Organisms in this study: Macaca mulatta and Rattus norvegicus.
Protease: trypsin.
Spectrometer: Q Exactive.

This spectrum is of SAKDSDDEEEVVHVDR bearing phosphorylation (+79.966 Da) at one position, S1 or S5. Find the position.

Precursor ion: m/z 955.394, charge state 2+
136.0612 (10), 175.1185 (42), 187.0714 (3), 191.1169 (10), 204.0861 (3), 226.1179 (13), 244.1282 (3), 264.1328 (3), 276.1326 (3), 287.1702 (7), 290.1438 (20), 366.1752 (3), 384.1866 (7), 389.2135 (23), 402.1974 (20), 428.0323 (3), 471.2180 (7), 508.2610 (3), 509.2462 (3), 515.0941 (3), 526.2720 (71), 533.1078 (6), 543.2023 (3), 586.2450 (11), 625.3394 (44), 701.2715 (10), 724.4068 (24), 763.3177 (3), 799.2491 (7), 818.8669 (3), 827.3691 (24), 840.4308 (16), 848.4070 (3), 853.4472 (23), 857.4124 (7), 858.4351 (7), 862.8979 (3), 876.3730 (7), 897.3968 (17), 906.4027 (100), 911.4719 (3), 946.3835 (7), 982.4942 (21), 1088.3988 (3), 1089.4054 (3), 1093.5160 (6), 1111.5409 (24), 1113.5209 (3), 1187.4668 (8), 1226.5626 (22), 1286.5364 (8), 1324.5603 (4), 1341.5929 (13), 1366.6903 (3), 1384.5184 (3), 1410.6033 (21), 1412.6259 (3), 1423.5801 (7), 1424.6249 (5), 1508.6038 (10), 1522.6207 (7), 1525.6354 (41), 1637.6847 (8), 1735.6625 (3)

The site that agrees with b3 at 287.1702, b4 at 402.1974 and y12 at 1508.6038 is S5 and not S1. The modification is located at S5, i.e. SAKDS[Phospho]DDEEEVVHVDR.

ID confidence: almost certain, 99%
Interpreted peaks:
- y1, 175.1185
- int KD, 244.1282
- b3, 287.1702
- y2, 290.1438
- b4-H2O, 384.1866
- y3, 389.2135
- b4, 402.1974
- b5-H3PO4, 471.2180
- y4-H2O, 508.2610
- y4-NH3, 509.2462
- y4, 526.2720
- b6-H3PO4, 586.2450
- y5, 625.3394
- b7-H3PO4, 701.2715
- y6, 724.4068
- y13-H3PO4 2+, 763.3177
- b7, 799.2491
- y14-H3PO4 2+, 827.3691
- y7, 853.4472
- y15-H3PO4 2+, 862.8979
- precursor-H3PO4 2+, 906.4027
- precursor-H2O 2+, 946.3835
- y8, 982.4942
- b10-H3PO4, 1088.3988
- b10-H3PO4 isotope, 1089.4054
- y9-H2O, 1093.5160
- y9, 1111.5409
- b11-H3PO4, 1187.4668
- y10, 1226.5626
- b12-H3PO4, 1286.5364
- y11-NH3, 1324.5603
- y11, 1341.5929
- b12, 1384.5184
- y12-H3PO4, 1410.6033
- b13-H3PO4, 1423.5801
- y12, 1508.6038
- y13-H3PO4, 1525.6354
- b15-H3PO4, 1637.6847
- b15, 1735.6625